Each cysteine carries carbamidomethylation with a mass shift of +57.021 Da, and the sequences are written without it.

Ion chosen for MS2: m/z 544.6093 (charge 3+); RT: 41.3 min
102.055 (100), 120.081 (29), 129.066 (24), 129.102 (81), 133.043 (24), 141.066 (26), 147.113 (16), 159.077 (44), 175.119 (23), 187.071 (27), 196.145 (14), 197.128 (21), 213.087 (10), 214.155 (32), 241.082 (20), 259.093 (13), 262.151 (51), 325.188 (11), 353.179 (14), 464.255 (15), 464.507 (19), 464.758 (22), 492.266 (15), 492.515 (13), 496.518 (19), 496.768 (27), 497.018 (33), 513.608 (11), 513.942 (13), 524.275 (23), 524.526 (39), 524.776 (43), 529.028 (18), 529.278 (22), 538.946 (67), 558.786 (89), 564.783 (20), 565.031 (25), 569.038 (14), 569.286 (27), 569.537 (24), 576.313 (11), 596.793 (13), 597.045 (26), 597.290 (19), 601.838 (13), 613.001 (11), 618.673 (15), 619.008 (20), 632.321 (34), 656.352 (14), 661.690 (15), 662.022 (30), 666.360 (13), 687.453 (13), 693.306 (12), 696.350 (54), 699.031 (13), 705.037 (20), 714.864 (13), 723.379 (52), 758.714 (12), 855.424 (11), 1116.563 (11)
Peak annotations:
  147.113 y1
  601.838 y11(2+)
  666.360 y12(2+)
  723.379 y13(2+)
  187.071 b2
  129.102 y1-18
  714.864 y13-17(2+)
  159.077 a2
  102.055 imm E
What it could be:
1. GENEEEEKGAIVTVK: 0.85
PTMs: none; Calculated monoisotopic mass: 1630.8050 Da; Mass error: +0.7 ppm; Backbone bonds with an ion: 4 of 14; Observed mass: 1630.806 Da

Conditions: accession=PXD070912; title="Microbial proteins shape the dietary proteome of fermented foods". The sample: material: tempeh; extract: SDS lysate, S-Trap tryptic peptides. Protein digestion was performed with trypsin. Instrument: Orbitrap Exploris 480; fragmentation: HCD.